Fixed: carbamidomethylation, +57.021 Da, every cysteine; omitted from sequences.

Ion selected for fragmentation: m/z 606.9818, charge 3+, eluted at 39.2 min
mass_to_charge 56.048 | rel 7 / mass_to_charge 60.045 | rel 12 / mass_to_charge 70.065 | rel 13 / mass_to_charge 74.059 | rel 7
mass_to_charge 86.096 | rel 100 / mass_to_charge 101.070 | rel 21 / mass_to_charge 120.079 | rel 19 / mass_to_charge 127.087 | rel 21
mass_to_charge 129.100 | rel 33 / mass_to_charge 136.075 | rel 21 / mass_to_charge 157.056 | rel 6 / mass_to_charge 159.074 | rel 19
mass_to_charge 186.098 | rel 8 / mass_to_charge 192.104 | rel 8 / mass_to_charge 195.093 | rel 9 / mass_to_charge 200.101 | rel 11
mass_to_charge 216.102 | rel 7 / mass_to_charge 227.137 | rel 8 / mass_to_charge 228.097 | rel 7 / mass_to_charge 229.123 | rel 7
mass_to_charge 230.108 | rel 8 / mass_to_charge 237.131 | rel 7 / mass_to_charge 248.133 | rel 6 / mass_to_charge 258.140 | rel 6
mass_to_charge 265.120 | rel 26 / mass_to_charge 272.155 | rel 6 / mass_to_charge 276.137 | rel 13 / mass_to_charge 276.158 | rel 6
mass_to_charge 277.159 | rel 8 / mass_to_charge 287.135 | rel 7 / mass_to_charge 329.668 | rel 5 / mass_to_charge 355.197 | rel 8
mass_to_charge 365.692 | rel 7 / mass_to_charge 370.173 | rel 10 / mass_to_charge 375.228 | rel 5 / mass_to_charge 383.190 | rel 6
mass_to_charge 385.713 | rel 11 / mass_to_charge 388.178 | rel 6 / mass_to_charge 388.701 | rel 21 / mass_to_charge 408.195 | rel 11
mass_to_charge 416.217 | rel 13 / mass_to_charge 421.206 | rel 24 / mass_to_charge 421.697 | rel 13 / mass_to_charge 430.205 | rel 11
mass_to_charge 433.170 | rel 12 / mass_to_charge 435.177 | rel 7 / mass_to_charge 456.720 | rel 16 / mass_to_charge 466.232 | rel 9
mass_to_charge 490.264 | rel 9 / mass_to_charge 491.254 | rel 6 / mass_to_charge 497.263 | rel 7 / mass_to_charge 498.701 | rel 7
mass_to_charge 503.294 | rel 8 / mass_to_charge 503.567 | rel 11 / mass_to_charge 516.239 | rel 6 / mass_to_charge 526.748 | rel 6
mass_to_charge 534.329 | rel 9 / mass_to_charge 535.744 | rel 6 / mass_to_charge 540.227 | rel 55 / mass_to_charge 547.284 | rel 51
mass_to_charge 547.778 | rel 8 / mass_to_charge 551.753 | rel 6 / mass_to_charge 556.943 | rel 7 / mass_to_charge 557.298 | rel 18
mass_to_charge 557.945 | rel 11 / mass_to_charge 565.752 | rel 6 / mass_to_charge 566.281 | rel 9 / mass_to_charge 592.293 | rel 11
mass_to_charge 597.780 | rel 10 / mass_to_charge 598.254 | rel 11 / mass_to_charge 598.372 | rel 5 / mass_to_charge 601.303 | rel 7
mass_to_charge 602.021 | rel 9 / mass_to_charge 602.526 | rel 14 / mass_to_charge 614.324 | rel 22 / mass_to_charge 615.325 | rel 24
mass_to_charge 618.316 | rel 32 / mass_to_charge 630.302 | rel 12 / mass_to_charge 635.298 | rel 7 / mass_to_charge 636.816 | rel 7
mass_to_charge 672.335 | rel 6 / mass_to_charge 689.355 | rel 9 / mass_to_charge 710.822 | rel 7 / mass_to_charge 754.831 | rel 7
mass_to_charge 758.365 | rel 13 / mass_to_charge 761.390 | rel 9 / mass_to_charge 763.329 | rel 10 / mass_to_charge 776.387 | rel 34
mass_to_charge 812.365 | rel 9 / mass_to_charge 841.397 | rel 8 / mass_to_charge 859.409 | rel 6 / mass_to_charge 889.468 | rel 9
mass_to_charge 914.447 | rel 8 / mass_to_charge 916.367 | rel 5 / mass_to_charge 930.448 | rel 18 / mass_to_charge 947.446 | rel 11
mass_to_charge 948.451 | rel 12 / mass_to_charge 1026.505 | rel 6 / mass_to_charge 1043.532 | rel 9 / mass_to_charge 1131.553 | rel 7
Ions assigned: y(1)^2 +K = 74.059, y(5) = 490.264, y(6) +G = 547.284, y(7) +A = 618.316, y(8) +A = 689.355, y(9) +S = 776.387, y(9)^2 = 388.701, y(10) +I = 889.468, b(6) = 630.302, b(7) +Q = 758.365, b(8) +T = 859.409, b(8)^2 = 430.205, b(9) +A = 930.448, b(10) +I = 1043.532, b(12)^2 +SA = 601.303, b(13)^2 +A = 636.816, y(1)-H2O = 129.100, y(4)-NH3 = 416.217, y(8)-NH3 = 672.335, b(8)-H2O = 841.397, b(8)-H2O^2 = 421.206, b(8)-NH3^2 = 421.697, b(9)-H2O^2 = 456.720, b(10)-NH3 = 1026.505, b(12)-H2O^2 = 592.293, int(AAG) = 200.101, int(SAQ) = 287.135, int(SAQT) = 388.178, imm. S = 60.045, imm. L/I = 86.096, imm. Q = 101.070
First choice: DKLDSAQTAISAAGGANTK
Confidence in the match: secure, 99%
PTMs: none
Precursor mass error: +6.4 ppm

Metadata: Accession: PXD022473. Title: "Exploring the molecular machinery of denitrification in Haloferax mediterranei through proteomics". Organism of origin: Haloferax mediterranei ATCC 33500. Experimental condition: strain: R-4 (ATCC 33500); material: membrane fraction (detergent micelles); genotype: wild type; treatment: anaerobic with 50 mM nitrate (denitrifying); time: 6 days anaerobic incubation; medium: 20% salt water with 0.5% yeast extract; extract: Triton X-100 solubilised membrane proteins; method: reversed-phase peptide LC, positive ESI QTOF, Auto MS/MS. Proteolysis: trypsin. The data were collected using CID fragmentation.